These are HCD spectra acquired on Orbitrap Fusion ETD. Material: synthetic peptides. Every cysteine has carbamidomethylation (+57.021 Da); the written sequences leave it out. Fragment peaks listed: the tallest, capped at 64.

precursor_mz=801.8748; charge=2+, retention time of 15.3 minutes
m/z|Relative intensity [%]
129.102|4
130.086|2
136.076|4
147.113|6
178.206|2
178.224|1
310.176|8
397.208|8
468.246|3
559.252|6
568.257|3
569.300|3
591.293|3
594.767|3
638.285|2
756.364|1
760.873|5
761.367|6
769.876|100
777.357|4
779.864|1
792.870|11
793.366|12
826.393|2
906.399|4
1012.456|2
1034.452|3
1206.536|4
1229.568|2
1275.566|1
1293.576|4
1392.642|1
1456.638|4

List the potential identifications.
RSM(+15.99)TVGEEQTASYK (99%)

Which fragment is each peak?
129.102  y1-H2O
130.086  y1-NH3
136.076  imm. Y
147.113  y1
310.176  y2
397.208  y3
468.246  y4
559.252  b10-H2O++
568.257  b10++
591.293  b5
594.767  b11-H2O++
638.285  b12-H2O++
769.876  precursor-CH4SO++
777.357  b7
792.870  precursor-H2O++
793.366  precursor-NH3++
826.393  y7
906.399  b8
1012.456  y9
1034.452  b9
1206.536  b11
1229.568  b12-CH4SO
1275.566  b12-H2O
1293.576  b12
1392.642  b13-CH4SO
1456.638  b13

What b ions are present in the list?
b5, b7, b8, b9, b10, b11, b12 and b13.

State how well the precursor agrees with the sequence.
The calculated m/z equals 801.8750; accordingly, the error equals -0.3 ppm.